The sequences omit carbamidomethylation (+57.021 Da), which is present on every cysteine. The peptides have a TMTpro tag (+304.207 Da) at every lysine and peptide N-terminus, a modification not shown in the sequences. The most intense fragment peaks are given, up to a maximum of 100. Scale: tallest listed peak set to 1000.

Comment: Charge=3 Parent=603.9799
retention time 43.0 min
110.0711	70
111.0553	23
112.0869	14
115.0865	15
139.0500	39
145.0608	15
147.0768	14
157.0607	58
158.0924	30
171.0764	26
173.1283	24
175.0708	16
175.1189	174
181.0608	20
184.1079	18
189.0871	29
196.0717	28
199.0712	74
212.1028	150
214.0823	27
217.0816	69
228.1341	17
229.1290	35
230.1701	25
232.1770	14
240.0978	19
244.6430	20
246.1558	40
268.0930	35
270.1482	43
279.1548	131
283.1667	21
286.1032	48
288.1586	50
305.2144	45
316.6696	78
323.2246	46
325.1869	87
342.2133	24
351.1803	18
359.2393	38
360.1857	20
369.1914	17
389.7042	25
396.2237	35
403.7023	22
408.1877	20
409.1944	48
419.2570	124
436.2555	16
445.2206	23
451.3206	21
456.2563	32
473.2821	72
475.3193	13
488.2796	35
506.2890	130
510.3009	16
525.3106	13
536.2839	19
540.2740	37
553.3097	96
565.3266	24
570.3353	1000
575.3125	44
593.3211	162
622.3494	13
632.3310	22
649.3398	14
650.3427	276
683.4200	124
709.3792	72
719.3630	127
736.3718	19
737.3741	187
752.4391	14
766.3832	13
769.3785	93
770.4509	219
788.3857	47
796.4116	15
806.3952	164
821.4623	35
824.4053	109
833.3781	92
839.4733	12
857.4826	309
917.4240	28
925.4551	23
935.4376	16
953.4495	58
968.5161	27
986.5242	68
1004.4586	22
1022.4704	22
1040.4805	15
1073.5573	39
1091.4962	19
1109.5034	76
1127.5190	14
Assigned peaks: imm. R-NH3 = 112.0869, int SG = 145.0608, int SS-CO = 147.0768, int SS-H2O = 157.0607, y1-NH3 = 158.0924, int SS = 175.0708, y1 = 175.1189, int PN-CO = 184.1079, int SE-CO = 189.0871, int SE-H2O = 199.0712, int PN = 212.1028, int SE = 217.0816, int NL = 228.1341, y2-NH3 = 229.1290, y2 = 246.1558, intact tag = 305.2144, int LPN = 325.1869, y6^2+ = 342.2133, y3 = 359.2393, int PNLA = 396.2237, b1 = 419.2570, y4-NH3 = 456.2563, y4 = 473.2821, b2-H2O = 488.2796, b2 = 506.2890, y5-NH3 = 553.3097, a3 = 565.3266, y5 = 570.3353, b3-H2O = 575.3125, b3 = 593.3211, a4 = 622.3494, b4-H2O = 632.3310, b4 = 650.3427, y6 = 683.4200, a5 = 709.3792, b5-H2O = 719.3630, b5 = 737.3741, y7-H2O = 752.4391, y7 = 770.4509, a6 = 796.4116, b6-H2O = 806.3952, b6 = 824.4053, y8-H2O = 839.4733, y8 = 857.4826, a7 = 925.4551, b7-H2O = 935.4376, b7 = 953.4495, y9-H2O = 968.5161, y9 = 986.5242, b8-H2O = 1022.4704, b8 = 1040.4805, y10 = 1073.5573, b9-H2O = 1109.5034, b9 = 1127.5190
Sequence: NSSGSSESSLPNLAR
Confidence: high, 99%
Calculated mass: 1808.9189 Da
Error: -0.6 ppm
Matched intensity: 76%
Bonds covered: 14 of 14
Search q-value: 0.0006
Source protein: AP2-associated protein kinase 1 (Aak1, P0C1X8)
Organism: Rattus norvegicus
Measured neutral mass: 1808.918 Da
Stretches of unproven order: none

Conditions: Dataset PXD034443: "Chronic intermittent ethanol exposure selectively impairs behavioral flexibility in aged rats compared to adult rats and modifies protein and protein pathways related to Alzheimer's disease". Material from Rattus norvegicus was analysed. Experimental condition: material: hippocampus; time: aged (70 weeks old at start); tmt mix: ethanol gavage and water gavage rats; fraction: 19. Cleaved with trypsin. Spectrometer: Q Exactive HF.